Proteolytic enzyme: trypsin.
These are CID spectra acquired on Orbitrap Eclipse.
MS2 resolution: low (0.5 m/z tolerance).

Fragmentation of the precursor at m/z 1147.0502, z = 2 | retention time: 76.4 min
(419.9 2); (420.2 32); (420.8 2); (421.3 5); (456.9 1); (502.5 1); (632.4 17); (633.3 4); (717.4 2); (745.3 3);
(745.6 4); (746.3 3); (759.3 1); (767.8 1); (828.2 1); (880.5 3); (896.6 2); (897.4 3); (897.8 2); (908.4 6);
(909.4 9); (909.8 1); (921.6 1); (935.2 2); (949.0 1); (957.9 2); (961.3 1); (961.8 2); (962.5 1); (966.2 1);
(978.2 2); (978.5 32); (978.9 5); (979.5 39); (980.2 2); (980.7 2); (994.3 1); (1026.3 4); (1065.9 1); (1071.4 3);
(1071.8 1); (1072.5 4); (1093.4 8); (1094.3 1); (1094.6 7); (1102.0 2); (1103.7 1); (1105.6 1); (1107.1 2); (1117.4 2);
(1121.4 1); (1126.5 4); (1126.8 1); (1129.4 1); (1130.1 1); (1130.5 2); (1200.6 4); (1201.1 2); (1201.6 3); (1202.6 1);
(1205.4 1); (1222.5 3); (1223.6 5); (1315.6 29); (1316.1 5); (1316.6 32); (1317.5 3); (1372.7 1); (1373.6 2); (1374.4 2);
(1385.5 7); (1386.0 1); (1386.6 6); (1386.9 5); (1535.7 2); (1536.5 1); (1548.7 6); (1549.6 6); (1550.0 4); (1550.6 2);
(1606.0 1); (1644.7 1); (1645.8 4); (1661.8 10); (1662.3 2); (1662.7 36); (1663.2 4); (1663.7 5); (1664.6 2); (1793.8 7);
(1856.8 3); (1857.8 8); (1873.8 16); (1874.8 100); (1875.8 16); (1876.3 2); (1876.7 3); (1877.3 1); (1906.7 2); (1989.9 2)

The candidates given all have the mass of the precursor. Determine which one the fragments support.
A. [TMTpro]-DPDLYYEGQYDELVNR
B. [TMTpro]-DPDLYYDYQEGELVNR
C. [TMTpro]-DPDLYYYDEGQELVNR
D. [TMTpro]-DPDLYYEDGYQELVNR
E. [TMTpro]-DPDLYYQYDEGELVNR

D

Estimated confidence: 0.99
Peak assignments: b1+ at 420.2, b3+ at 632.4, b3+ isotope at 633.3, b4+ at 745.6, a5+ at 880.5, b5+ at 908.4, y8+ at 978.5, b6+ at 1071.4, y9+ at 1093.4, y9+ isotope at 1094.3, b7+ at 1200.6, y10+ at 1222.5, b8+ at 1315.6, y11+ at 1385.5, y12+ at 1548.7, y12+ isotope at 1549.6, b11-H2O+ at 1645.8, y13+ at 1661.8, y15-NH3+ at 1856.8, y15+ at 1873.8